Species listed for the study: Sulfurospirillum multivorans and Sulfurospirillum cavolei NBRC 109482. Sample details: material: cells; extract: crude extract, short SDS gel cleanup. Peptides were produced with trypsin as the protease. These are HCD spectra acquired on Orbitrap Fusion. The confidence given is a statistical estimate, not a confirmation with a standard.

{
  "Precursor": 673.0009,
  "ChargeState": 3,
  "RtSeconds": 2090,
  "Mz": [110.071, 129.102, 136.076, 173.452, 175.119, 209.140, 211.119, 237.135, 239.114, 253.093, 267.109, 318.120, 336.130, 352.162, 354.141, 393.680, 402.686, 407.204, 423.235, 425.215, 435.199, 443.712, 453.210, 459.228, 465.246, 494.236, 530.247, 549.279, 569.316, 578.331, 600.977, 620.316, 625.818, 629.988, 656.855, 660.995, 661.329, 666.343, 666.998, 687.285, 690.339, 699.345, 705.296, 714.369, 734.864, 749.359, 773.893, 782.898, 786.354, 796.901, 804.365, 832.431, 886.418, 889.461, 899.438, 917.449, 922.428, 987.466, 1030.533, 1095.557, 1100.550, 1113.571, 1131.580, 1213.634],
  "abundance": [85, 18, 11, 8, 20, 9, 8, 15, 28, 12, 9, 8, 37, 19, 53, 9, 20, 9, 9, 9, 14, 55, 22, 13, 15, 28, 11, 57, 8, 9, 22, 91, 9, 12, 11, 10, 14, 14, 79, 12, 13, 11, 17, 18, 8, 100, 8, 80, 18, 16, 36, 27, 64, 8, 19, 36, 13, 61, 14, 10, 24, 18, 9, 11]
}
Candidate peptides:
  ESHVHDVIITHEAPNYR	confident, 99%
Modified residues: none
Calculated mass: 2015.9813 Da
Bonds covered: 14 of 16
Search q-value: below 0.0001
Observed mass: 2015.981 Da
Interpreted peaks: 749.359 [y_6], 620.316 [y_5], 110.071 [Imm-H], 782.898 [y_13^2+], 666.998 [precursor-H2O^3+], 886.418 [y_7], 987.466 [y_8], 549.279 [y_4], 443.712 [y_7^2+], 354.141 [b_3], 336.130 [b_3-H2O], 917.449 [b_8], 804.365 [b_7], 494.236 [y_8^2+], 239.114 [int(TH)], 832.431 [y_14^2+], 1100.550 [y_9], 600.977 [y_15^3+], 453.210 [b_4], 402.686 [b_7^2+], 175.119 [y_1], 352.162 [int(VHD)], 899.438 [b_8-H2O], 714.369 [y_12^2+], 786.354 [b_7-H2O], 1113.571 [b_10-H2O], 705.296 [b_6], 237.135 [int(HV)], 465.246 [int(HDVI)], 435.199 [b_4-H2O], 1030.533 [b_9], 690.339 [b_12-H2O^2+], 459.228 [b_8^2+], 253.093 [int(HD)], 687.285 [b_6-H2O], 629.988 [y_16^3+], 699.345 [b_12^2+], 1213.634 [y_10], 136.076 [Imm-Y], 656.855 [y_11^2+], 393.680 [b_7-H2O^2+], 267.109 [int(HE)], 209.140 [int(HV-CO)], 1131.580 [b_10], 425.215 [a_4], 625.818 [b_11-H2O^2+], 773.893 [y_13-H2O^2+], 211.119 [int(TH-CO)], 734.864 [b_13^2+]